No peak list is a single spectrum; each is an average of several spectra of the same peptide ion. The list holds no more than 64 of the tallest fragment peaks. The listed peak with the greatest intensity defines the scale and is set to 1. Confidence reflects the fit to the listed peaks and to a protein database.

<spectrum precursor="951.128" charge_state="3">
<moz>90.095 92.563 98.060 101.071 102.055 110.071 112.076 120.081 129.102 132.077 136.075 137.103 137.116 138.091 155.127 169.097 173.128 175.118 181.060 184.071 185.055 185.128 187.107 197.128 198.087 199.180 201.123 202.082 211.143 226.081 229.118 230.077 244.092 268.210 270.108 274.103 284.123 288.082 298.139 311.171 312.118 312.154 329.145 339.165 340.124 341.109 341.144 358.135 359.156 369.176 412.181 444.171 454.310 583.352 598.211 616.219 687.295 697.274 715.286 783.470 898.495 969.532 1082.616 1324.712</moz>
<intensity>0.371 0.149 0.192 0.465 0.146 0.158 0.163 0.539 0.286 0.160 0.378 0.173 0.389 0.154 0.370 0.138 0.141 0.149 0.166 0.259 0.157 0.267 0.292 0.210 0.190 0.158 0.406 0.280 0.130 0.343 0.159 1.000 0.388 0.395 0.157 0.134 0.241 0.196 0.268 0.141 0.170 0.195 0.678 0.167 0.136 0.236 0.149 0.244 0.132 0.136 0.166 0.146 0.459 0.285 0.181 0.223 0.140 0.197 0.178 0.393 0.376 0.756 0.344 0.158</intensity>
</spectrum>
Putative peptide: NDVDDGVQDIQNDVNQLADSLESVLK[+8.0142] (near certain, 99%)
PTMs: a heavy SILAC label on K26
Monoisotopic mass: 2850.3610 Da
Intensity explained: 50%
Protein match: Uncharacterized protein YgaM (ygaM, P0ADQ7)
Order not shown by the fragments: N1-D2, D5-G6, Q8-V14, N15-Q16, S20-L21, S23-V24
Assignments:
m/z 155.13: y1
m/z 268.21: y2
m/z 454.31: y4
m/z 583.35: y5
m/z 783.47: y7
m/z 898.50: y8
m/z 969.53: y9
m/z 1082.62: y10
m/z 1324.71: y12
m/z 230.08: b2
m/z 329.15: b3
m/z 444.17: b4
m/z 616.22: b6
m/z 715.29: b7
m/z 137.12: y1-18
m/z 312.12: b3-17
m/z 598.21: b6-18
m/z 697.27: b7-18
m/z 202.08: a2
m/z 687.30: a7
m/z 274.10: internal ADS
m/z 288.08: internal DDG
m/z 358.14: internal QND
m/z 101.07: imm(Q)
m/z 102.06: imm(E)

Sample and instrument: Sample organism: Escherichia coli. Fragmented using HCD.